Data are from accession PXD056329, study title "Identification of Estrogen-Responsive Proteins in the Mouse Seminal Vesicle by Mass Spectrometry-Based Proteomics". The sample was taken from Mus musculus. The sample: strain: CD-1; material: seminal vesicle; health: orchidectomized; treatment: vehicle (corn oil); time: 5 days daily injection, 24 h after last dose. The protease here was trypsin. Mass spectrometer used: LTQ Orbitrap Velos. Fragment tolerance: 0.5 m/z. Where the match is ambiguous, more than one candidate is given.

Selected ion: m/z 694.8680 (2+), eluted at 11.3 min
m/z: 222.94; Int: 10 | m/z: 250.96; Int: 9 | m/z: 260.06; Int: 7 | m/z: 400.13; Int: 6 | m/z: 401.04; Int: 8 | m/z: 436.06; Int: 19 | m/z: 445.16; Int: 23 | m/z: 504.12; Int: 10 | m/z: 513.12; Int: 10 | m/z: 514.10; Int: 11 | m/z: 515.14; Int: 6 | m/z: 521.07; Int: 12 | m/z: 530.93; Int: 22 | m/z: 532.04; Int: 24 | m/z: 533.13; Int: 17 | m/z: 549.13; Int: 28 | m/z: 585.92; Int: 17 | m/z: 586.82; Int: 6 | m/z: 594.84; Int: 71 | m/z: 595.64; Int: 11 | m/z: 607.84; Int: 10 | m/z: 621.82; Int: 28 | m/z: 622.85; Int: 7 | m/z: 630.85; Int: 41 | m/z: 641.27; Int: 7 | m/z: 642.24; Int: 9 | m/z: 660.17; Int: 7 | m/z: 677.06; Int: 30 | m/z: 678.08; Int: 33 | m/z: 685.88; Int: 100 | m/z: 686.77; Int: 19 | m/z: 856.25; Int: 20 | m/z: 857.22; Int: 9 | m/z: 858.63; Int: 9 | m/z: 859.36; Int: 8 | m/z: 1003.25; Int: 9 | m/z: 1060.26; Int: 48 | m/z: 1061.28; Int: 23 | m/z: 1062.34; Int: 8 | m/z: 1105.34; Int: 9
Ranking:
#1 SLKGFSQQTQHK, confident
Bonds covered: 8 of 11
Order taken from the database: S1-L2, S6-Q7, T9-Q10
Peak annotations: 513.12 y4, 641.27 y5 +Q, 856.25 y7 +SQ, 1003.25 y8 +F, 1060.26 y9 +G, 530.93 y9++, 594.84 y10++ +K, 533.13 b5, 1105.34 b10, 621.82 b11++ +H, 642.24 y11-H2O++, 859.36 b8-NH3, 685.88 parent-H2O++, 857.22 y7 isotope, 1061.28 y9 isotope